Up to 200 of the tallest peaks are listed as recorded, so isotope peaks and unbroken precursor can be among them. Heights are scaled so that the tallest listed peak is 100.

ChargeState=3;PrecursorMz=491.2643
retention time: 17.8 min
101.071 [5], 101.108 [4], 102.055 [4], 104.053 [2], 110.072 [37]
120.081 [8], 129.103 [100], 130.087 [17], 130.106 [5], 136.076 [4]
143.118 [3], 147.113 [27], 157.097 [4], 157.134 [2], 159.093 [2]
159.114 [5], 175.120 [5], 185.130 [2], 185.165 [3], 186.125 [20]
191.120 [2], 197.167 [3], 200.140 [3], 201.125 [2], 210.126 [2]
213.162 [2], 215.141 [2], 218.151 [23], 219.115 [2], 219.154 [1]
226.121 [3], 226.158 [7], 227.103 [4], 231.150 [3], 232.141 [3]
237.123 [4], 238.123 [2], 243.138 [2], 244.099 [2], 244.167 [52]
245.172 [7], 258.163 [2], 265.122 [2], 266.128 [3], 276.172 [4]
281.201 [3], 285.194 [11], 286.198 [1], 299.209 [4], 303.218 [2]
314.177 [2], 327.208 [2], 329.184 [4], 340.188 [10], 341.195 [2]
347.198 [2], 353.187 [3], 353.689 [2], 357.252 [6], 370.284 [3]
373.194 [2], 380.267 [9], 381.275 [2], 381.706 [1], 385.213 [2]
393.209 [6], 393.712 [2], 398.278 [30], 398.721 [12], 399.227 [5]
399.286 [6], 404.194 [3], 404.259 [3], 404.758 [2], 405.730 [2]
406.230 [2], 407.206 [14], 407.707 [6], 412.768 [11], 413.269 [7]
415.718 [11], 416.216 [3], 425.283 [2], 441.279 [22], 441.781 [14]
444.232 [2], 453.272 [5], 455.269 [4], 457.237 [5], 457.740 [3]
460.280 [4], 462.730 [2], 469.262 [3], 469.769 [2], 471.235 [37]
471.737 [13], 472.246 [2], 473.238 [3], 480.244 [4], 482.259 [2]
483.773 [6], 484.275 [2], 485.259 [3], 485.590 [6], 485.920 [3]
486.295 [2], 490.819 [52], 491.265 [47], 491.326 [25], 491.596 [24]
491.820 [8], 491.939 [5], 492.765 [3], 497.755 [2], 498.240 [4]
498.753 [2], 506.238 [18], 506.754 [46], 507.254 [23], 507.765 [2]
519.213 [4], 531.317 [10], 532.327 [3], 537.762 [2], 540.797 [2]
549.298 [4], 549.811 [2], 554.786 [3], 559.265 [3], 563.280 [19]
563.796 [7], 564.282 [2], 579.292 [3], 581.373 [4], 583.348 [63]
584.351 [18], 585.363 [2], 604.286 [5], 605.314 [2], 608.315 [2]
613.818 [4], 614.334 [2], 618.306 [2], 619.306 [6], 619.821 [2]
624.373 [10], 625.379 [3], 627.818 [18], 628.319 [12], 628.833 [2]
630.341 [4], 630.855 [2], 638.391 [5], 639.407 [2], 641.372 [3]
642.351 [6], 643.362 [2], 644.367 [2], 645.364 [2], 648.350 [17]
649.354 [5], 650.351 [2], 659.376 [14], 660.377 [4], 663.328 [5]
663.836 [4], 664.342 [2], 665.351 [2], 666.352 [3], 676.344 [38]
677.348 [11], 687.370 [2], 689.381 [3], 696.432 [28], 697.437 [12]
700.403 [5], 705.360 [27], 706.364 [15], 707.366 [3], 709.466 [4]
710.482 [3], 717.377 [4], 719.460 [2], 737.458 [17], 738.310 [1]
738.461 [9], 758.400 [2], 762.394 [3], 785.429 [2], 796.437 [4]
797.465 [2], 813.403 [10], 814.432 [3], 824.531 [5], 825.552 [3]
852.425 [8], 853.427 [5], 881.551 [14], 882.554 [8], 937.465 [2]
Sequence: RFSDGLHQALEAK
Chance of being right: 99%
Calculated mass: 1470.7579 Da; Precursor mass error: +8.9 ppm; Bonds covered: 7 of 12; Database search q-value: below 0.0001; Protein's organism: Nitratidesulfovibrio vulgaris; Residues whose order the peaks leave open: R1-D4, G5-L6, L10-E11
Assignments: 129.10 = y1-H2O, 491.27 = prec³⁺, 506.75 = b9²⁺, 676.34 = b6, 110.07 = immonium H, 471.24 = b8²⁺, 147.11 = y1, 491.60 = prec³⁺+i, 218.15 = y2, 507.25 = b9²⁺+i, 627.82 = b11²⁺, 506.24 = b4, 648.35 = a6, 130.09 = y1-NH3, 407.21 = b7²⁺, 659.38 = y6, 471.74 = b8²⁺+i, 398.72 = y7²⁺, 628.32 = b11²⁺+i, 677.35 = b6+i, 813.40 = b7, 531.32 = y5, 120.08 = immonium F, 642.35 = y6-NH3, 485.59 = prec-NH3³⁺, 483.77 = y9²⁺, 619.31 = b11-NH3²⁺, 407.71 = b7²⁺+i, 130.11 = y1-H2O+i, 649.35 = a6+i, 101.07 = immonium Q, 460.28 = y4, 796.44 = y7, 498.24 = b9-NH3²⁺, 329.18 = y3-H2O, 660.38 = y6+i, 101.11 = immonium K, 102.06 = immonium E, 485.92 = prec-NH3³⁺+i, 200.14 = y2-H2O, 554.79 = b10-NH3²⁺, 485.26 = prec-H2O³⁺, 201.13 = y2-NH3, 484.28 = y9²⁺+i, 650.35 = a6+2i, 385.21 = internal ALEA, 219.15 = y2+i
Likely interfering peptide: VGKLPEIPK (2+), giving 157.10 = b2, 244.17 = y2, 285.19 = b3, 357.25 = y3, 398.28 = b4, 486.30 = y4, 583.35 = y5, 624.37 = b6, 696.43 = y6, 737.46 = b7, 824.53 = y7, 881.55 = y8

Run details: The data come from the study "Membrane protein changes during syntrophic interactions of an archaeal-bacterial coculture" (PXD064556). Species listed for the study: Nitratidesulfovibrio vulgaris str. Hildenborough and Methanococcus maripaludis S2. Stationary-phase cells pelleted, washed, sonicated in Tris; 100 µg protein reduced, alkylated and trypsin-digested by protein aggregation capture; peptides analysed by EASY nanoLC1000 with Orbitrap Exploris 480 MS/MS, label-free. Sample details: material: whole cells; medium: CCMA medium, anaerobic, 37 °C; time: stationary phase. The peptides come from proteins digested with trypsin. Recorded with HCD fragmentation (instrument: Orbitrap Exploris 480).